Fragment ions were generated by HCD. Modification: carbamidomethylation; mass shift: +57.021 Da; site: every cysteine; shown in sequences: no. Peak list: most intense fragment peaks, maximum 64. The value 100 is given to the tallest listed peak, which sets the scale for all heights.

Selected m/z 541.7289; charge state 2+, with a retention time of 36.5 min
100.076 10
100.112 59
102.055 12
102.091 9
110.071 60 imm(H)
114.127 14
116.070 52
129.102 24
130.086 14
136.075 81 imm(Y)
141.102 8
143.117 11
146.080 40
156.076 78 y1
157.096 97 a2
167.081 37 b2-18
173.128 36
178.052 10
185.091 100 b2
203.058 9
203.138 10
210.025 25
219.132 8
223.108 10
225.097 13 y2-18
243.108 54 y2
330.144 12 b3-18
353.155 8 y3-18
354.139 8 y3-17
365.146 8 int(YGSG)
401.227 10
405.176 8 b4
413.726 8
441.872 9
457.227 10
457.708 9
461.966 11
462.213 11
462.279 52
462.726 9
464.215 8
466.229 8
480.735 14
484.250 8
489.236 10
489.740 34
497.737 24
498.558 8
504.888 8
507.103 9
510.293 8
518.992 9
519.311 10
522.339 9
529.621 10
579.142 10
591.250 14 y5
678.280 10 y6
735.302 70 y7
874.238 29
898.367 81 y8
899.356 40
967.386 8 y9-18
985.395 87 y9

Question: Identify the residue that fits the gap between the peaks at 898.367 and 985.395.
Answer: The gap equals 87.028 and corresponds to serine (S), which has a residue mass of 87.032.

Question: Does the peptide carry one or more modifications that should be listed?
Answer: No, there is none to report.

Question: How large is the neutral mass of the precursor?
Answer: Evaluating 2 × (m/z − 1.00728) gives 1081.443 Da.

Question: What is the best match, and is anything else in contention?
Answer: PSYGSGYQSH
ID confidence: 99%

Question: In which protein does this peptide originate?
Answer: Interleukin enhancer-binding factor 3 (ILF3, Q12906), residues 743 to 752.

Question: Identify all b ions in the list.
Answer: b2 and b4.

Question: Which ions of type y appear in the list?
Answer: y1, y2, y5, y6, y7, y8 and y9.